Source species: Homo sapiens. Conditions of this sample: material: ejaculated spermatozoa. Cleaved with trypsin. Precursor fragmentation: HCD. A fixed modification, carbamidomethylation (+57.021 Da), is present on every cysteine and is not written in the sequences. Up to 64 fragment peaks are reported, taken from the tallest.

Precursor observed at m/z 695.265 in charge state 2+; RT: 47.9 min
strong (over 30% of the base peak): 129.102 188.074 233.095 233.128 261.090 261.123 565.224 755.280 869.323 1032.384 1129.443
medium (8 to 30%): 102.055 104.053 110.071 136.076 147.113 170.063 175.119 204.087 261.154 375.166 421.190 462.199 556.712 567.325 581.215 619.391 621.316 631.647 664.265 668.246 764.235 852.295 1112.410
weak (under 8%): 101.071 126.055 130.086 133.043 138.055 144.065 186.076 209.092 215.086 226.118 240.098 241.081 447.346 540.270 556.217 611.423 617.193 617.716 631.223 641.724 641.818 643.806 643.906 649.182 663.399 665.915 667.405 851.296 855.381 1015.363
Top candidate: MEPYNSSCCNK
Match confidence: near certain
PTMs: only the fixed ones
Explained intensity: 78%
Backbone bonds with an ion: 9 of 10
Source protein: Sperm microtubule inner protein 6 (SPMIP6, Q8NCR6)
Precursor neutral mass: 1388.515 Da
Interpreted peaks: y7+ (869.323), internal-PY-CO (233.128), y9++ (565.224), y9+ (1129.443), a2+ (233.095), y6+ (755.280), b2+ (261.090), y1-H2O+ (129.102), y8+ (1032.384), internal-PY (261.123), y5+ (668.246), immonium M (104.053), internal-PYN (375.166), y9-NH3++ (556.712), y7-NH3+ (852.295), y4+ (581.215), immonium Y (136.076), y3+ (421.190), y1+ (147.113), y2+ (261.154), internal-PYNS (462.199), immonium E (102.055), y9-NH3+ (1112.410), y1-NH3+ (130.086), immonium C(cam) (133.043), y9-H2O++ (556.217), y8-NH3+ (1015.363)